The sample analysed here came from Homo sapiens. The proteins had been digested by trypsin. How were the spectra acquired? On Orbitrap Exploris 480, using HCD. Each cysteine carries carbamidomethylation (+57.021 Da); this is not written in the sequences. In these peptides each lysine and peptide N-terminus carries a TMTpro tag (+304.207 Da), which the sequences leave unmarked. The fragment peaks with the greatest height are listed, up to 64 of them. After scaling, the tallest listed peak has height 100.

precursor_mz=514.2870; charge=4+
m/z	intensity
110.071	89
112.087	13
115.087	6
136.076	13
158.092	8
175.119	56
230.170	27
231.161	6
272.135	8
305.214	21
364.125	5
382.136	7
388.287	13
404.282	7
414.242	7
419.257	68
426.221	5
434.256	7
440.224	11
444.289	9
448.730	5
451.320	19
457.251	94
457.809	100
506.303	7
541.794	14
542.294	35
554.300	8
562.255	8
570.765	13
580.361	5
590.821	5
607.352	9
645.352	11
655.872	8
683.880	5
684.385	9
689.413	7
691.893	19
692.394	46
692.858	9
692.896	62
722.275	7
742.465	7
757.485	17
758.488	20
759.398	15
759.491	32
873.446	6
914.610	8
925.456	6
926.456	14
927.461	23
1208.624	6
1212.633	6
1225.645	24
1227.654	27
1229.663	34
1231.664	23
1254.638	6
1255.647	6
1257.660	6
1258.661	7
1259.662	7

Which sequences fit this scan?
NPENHEDPPLKR
Conf.: 99%

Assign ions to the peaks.
110.071 is imm(H), 112.087 is imm(R-NH3), 158.092 is y1-NH3+, 175.119 is y1+, 305.214 is intact tag, 364.125 is internal HED-H2O, 382.136 is internal HED, 419.257 is b1+, 448.730 is b5++, 457.809 is y5++, 562.255 is b7-NH3++, 570.765 is b7++, 645.352 is b3+, 722.275 is internal PENHED, 759.398 is b4+, 914.610 is y5+